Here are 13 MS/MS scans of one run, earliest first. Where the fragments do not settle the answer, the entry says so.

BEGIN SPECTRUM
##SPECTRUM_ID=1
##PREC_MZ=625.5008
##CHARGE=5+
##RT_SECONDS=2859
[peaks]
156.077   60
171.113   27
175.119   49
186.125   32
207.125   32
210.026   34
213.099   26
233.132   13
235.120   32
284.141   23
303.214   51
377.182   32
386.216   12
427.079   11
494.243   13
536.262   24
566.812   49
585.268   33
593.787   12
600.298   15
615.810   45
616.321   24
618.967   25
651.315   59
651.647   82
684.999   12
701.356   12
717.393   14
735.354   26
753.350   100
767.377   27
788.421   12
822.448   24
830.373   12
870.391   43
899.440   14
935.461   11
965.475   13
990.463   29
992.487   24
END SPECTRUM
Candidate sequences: {"GLGKTEDQGNATPSERAPEPTPHPAAATEGH": "90%"}
Explained intensity: 45%
Bonds covered: 10 of 30
Precursor neutral mass: 3122.468 Da
Fragment annotation: y1 156.077, b2 171.113, y2 213.099, y8 2+ 377.182, y10 2+ 494.243, b11 2+ 536.262, y6 585.268, y18 3+ 618.967, y19 3+ 651.315, y19 3+ 13C 651.647, y20 3+ 684.999, b7 701.356, y8-H2O 735.354, y8 753.350

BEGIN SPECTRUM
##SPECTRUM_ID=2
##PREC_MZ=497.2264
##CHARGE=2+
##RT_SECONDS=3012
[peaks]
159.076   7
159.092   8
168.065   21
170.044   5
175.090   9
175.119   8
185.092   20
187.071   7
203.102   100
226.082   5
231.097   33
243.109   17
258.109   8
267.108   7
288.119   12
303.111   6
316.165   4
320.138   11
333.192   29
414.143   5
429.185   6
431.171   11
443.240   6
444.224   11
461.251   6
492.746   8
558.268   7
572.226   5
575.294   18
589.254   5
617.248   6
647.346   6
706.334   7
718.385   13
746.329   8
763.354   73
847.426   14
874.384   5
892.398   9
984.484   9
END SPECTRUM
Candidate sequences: {"TEGMNQWK": "99%"}
Explained intensity: 70%
Bonds covered: 6 of 7
Precursor neutral mass: 992.438 Da
Fragment annotation: int EG-CO 159.076, immonium W 159.092, int EG 187.071, a2 203.102, b2 231.097, int NQ 243.109, b3 288.119, int GMN 303.111, y2-NH3 316.165, y2 333.192, int NQW 429.185, int GMNQ 431.171, y3-H2O 443.240, y3-NH3 444.224, y3 461.251, y4-NH3 558.268, y4 575.294, y5 706.334, y6-NH3 746.329, y6 763.354, y7-H2O 874.384, y7 892.398
Likely interfering peptide: MADAIHEAGVQTSR (3+, m/z 495.91): y1 175.119, y6 647.346, y7 718.385, y8 847.426, y9 984.484

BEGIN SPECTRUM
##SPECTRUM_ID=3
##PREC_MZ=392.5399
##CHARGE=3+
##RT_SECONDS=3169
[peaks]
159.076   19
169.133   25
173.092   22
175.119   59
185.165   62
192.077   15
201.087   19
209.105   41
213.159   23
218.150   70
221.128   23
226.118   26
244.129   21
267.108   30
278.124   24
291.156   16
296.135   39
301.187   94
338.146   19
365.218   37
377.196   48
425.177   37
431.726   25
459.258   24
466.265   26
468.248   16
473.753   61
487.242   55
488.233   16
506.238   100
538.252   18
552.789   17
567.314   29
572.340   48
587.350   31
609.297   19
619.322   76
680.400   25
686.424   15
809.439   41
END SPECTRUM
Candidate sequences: {"ASAHELTTFAK": "99%"}
Explained intensity: 33%
Bonds covered: 9 of 10
Precursor neutral mass: 1174.598 Da
Fragment annotation: b2 159.076, y2 218.150, int SAH-H2O 278.124, int SAH 296.135, int AHE 338.146, y3 365.218, int SAHE 425.177, y4 466.265, y8 2+ 473.753, y10 2+ 552.789, y5 567.314, b6 609.297, y6 680.400, y7 809.439

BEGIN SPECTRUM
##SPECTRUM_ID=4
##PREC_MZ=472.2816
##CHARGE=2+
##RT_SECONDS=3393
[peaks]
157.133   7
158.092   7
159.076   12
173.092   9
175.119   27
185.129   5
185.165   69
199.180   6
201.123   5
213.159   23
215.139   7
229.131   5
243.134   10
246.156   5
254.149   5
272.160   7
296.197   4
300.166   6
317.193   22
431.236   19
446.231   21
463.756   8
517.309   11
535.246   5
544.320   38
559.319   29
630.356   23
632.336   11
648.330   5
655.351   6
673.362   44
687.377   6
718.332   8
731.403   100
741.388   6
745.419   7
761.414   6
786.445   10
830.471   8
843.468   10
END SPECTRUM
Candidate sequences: {"LVTAIEAAR": "99%"}
Explained intensity: 63%
Bonds covered: 8 of 8
Precursor neutral mass: 942.549 Da
Fragment annotation: int AI-CO 157.133, y1-NH3 158.092, int TA 173.092, y1 175.119, int AI 185.129, a2 185.165, int VT 201.123, b2 213.159, int IE-CO 215.139, y2-NH3 229.131, int IE 243.134, y2 246.156, b3-H2O 296.197, y3-NH3 300.166, y3 317.193, y4 446.231, y5 559.319, y6 630.356, y7 731.403, y8 830.471
Likely interfering peptide: TGLELNAAR (2+, m/z 472.76): b2 159.076, b3 272.160, y4 431.236, y5 544.320, y6 673.362, y7 786.445, y8 843.468

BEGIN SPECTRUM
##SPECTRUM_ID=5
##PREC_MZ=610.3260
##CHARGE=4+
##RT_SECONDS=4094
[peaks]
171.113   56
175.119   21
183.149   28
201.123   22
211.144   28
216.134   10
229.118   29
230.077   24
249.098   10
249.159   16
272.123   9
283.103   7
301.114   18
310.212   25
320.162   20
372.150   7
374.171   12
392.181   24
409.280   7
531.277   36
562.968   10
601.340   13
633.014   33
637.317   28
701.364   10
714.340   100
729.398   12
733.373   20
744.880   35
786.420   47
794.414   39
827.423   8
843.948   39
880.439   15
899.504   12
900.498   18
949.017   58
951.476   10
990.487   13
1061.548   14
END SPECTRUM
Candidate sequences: {"VAADGGAPIVVSKPDSPQAEAFRR": "90%"}
Explained intensity: 58%
Bonds covered: 10 of 23
Precursor neutral mass: 2437.275 Da
Fragment annotation: b2 171.113, y1 175.119, int PI-CO 183.149, int PI 211.144, int SK 216.134, int DGG 230.077, int AEA 272.123, int ADGG 301.114, int PIV 310.212, int PIVV 409.280, y9 2+ 531.277, y15 3+ 562.968, y17 3+ 633.014, y11 2+ 637.317, y12 2+ 701.364, y13 2+ 744.880, y14 2+ 794.414, y15 2+ 843.948, y16 2+ 900.498, y17 2+ 949.017, y9 1061.548

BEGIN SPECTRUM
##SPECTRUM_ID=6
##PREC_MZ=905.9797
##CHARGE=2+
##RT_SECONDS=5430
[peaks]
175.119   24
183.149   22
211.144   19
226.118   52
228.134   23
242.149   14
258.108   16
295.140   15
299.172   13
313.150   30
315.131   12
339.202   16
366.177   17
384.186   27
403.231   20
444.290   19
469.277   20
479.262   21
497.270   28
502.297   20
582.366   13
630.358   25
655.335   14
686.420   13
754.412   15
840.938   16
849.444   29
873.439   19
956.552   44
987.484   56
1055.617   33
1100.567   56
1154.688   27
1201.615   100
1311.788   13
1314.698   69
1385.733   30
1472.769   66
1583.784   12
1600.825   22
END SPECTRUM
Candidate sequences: {"LPQSALTLNNEGELGVR": "90%"}
Explained intensity: 73%
Bonds covered: 12 of 16
Precursor neutral mass: 1809.945 Da
Fragment annotation: y1 175.119, a2 183.149, b2 211.144, int PQ 226.118, int LN 228.134, int PQS-H2O 295.140, int PQS 313.150, b3 339.202, int PQSA 384.186, y4 444.290, a5 469.277, b5-H2O 479.262, b5 497.270, y6 630.358, y16-NH3 2+ 840.938, y16 2+ 849.444, y8 873.439, y9 987.484, y10 1100.567, y11 1201.615, y12 1314.698, y13 1385.733, y14 1472.769, y15 1600.825
Likely interfering peptide: AAVQEGVVVGGGVALVQAGK (2+, m/z 905.01): b3 242.149, y4 403.231, y5 502.297, b7 655.335, y7 686.420, b8 754.412, y11 956.552, y12 1055.617, y13 1154.688

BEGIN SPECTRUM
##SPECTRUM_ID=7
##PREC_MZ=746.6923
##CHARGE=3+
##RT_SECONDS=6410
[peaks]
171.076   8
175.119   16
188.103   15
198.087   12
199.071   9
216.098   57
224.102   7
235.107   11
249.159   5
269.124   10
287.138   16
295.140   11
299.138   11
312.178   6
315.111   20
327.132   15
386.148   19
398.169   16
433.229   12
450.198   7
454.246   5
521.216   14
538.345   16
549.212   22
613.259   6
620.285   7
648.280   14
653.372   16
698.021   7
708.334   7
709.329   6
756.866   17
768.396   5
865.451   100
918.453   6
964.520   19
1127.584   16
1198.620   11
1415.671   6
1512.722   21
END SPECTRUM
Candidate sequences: {"NTAYYIPGC[Carbamidomethyl]AYVPDDLLHR": "99%"}
Explained intensity: 85%
Bonds covered: 14 of 18
Precursor neutral mass: 2237.055 Da
Fragment annotation: y1 175.119, a2 188.103, b2-H2O 198.087, b2-NH3 199.071, b2 216.098, int AY 235.107, b3-H2O 269.124, int YY-CO 299.138, y2 312.178, int PGC[Carbamidomethyl] 315.111, int YY 327.132, int PGC[Carbamidomethyl]A 386.148, int AYY 398.169, y7 2+ 433.229, b4 450.198, y4 538.345, int PGC[Carbamidomethyl]AY 549.212, b5 613.259, int PGC[Carbamidomethyl]AYV 648.280, y5 653.372, y12 2+ 708.334, y13 2+ 756.866, y6 768.396, y7 865.451, y8 964.520, y9 1127.584, y10 1198.620, y12 1415.671, y13 1512.722

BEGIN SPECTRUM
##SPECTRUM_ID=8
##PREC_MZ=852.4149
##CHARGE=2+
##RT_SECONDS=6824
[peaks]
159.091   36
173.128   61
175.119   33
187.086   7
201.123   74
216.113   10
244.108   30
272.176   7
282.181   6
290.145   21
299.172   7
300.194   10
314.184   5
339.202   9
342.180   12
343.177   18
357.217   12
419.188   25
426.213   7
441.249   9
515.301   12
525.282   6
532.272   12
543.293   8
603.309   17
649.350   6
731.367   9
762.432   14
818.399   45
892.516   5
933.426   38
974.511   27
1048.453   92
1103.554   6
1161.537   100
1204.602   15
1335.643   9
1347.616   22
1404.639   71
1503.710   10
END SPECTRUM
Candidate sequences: {"SLVGWLDDSQAIEDR": "99%"}
Explained intensity: 84%
Bonds covered: 13 of 14
Precursor neutral mass: 1702.815 Da
Fragment annotation: immonium W 159.091, a2 173.128, y1 175.119, b2 201.123, int GW-CO 216.113, int GW 244.108, b3-H2O 282.181, y2 290.145, b3 300.194, b4-H2O 339.202, int VGW 343.177, b4 357.217, y3 419.188, b5-H2O 525.282, y4 532.272, b5 543.293, y5 603.309, y6 731.367, y7 818.399, y8 933.426, y9 1048.453, y10 1161.537, y11 1347.616, y12 1404.639, y13 1503.710
Likely interfering peptide: LGQAMTEPDLPMVFR (2+, m/z 852.92): b3 299.172, y5 649.350, y6 762.432, y8 974.511, y9 1103.554, y10 1204.602, y11 1335.643

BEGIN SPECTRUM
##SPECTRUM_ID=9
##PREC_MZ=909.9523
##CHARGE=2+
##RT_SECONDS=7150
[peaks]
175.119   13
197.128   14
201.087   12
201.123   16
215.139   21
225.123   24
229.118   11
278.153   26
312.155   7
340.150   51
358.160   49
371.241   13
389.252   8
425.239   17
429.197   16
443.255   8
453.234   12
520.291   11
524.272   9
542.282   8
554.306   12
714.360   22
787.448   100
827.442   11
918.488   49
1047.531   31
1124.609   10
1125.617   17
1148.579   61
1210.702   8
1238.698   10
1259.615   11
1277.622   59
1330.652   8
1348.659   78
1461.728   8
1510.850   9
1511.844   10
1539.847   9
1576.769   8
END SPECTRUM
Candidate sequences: {"ELDIAETEMPGLMTLR": "99%"}
Explained intensity: 77%
Bonds covered: 11 of 15
Precursor neutral mass: 1817.890 Da
Fragment annotation: y1 175.119, int AE 201.087, int LD-CO 201.123, a2 215.139, b2-H2O 225.123, int LD 229.118, b3-H2O 340.150, b3 358.160, y3-H2O 371.241, y3 389.252, int DIAE 429.197, b4-H2O 453.234, y4 520.291, y9 2+ 524.272, b5 542.282, y7 787.448, y8 918.488, y9 1047.531, y10 1148.579, y11-H2O 1259.615, y11 1277.622, y12-H2O 1330.652, y12 1348.659, y14 1576.769

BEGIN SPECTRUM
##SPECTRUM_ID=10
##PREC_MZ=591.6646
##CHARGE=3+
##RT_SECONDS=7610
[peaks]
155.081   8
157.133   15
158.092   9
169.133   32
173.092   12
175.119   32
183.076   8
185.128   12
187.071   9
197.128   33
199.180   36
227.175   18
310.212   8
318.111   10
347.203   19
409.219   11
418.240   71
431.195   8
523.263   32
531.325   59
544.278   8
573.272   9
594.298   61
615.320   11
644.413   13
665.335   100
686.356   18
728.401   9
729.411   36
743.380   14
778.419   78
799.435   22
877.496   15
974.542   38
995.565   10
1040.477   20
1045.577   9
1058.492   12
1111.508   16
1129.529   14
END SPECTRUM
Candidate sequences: {"LLGEMLAAPVIAANFSR": "99%"}
Explained intensity: 64%
Bonds covered: 11 of 16
Precursor neutral mass: 1771.972 Da
Fragment annotation: int LA-CO 157.133, y1-NH3 158.092, int PV-CO 169.133, y1 175.119, int LA 185.128, int GE 187.071, int PV 197.128, a2 199.180, b2 227.175, int PVI 310.212, int GEM 318.111, y3 409.219, int LGEM 431.195, y4 523.263, b5 544.278, y5 594.298, y6 665.335, b7 728.401, y7 778.419, b8 799.435, y8 877.496, y9 974.542, b10 995.565, y10 1045.577
Likely interfering peptide: EADPVRGFADALIAATR (3+, m/z 591.65): y3 347.203, y4 418.240, y5 531.325, y6 644.413, b10 1058.492, b11 1129.529

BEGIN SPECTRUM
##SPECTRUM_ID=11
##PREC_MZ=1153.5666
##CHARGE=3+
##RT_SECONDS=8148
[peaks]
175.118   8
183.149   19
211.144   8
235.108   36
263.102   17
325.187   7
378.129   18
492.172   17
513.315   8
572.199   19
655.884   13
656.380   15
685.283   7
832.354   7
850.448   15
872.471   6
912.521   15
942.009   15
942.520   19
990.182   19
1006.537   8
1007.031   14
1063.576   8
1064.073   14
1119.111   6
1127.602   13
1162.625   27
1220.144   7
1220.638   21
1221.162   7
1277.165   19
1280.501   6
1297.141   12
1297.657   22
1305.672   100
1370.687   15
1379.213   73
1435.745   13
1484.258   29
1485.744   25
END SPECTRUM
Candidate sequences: {"DFDNPLFGNDAQLEALC[Carbamidomethyl]LDRLEGTGLAPQLR": "99%"}
Explained intensity: 75%
Bonds covered: 15 of 30
Precursor neutral mass: 3457.678 Da
Fragment annotation: y1 175.118, int PL-CO 183.149, int PL 211.144, a2 235.108, b2 263.102, int NPL 325.187, b3 378.129, b4 492.172, y4 513.315, b5-NH3 572.199, y12 2+ 655.884, y12 2+ 13C 656.380, b6-NH3 685.283, b7-NH3 832.354, y9 912.521, y17 2+ 942.009, y18 2+ 1006.537, y18 2+ 13C 1007.031, y21 2+ 1162.625, y22 2+ 1220.144, y23 2+ 1277.165, y24-NH3 2+ 1297.141, y24 2+ 1305.672, y25-NH3 2+ 1370.687, y25 2+ 1379.213, y26 2+ 1435.745, y27 2+ 1484.258

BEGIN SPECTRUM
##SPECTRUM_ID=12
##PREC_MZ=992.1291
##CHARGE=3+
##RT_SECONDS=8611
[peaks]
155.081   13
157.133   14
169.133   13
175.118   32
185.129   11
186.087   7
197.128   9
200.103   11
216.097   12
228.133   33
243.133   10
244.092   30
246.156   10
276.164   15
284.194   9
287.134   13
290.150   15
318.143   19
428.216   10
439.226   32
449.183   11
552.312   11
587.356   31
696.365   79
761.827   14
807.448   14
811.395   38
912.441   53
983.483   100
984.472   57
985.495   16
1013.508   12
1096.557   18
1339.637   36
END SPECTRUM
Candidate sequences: {"LNMNDEMSTSITNAIDQLATDGSLYTR": "90%"}
Explained intensity: 66%
Bonds covered: 11 of 26
Precursor neutral mass: 2973.365 Da
Fragment annotation: int AI-CO 157.133, y1 175.118, int AI 185.129, int NA 186.087, int TN 216.097, b2 228.133, int DQ 244.092, y2 276.164, int TNA 287.134, y3 439.226, y4 552.312, y6 696.365, y7 811.395, y8 912.441, y9 983.483, y10 1096.557, y12 1339.637

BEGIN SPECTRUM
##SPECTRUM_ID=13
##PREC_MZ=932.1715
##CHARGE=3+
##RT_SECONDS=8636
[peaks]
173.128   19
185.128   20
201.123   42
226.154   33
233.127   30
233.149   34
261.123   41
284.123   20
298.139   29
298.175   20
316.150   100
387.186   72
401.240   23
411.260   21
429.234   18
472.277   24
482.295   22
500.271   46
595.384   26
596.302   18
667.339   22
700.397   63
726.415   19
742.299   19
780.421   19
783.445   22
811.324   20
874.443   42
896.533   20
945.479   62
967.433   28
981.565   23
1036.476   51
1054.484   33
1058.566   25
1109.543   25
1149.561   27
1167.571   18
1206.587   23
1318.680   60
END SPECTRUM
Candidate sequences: {"LSDLAPTVLALMGLPKPPEMTGESLIT": "60%"}
Precursor neutral mass: 2793.493 Da
Fragment annotation: a2 173.128, b2 201.123, y2 233.149, b3-H2O 298.139, int PTV 298.175, b3 316.150, int SDLA 387.186, a4 401.240, int PTVL 411.260, b4 429.234, a5 472.277, int PTVLA 482.295, b5 500.271, int PTVLAL 595.384, b10 981.565

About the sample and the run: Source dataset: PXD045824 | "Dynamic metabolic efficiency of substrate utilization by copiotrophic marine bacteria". The study covers Alteromonas macleodii and Ruegeria pomeroyi DSS-3. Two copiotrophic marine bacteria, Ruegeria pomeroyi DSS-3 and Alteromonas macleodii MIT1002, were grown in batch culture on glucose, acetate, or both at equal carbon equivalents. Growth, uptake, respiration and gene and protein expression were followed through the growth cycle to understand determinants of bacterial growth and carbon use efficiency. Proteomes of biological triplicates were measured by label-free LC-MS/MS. Recorded for this sample: strain: DSS-3; material: cells; medium: acetate. Digested with trypsin. Recorded on Orbitrap Fusion.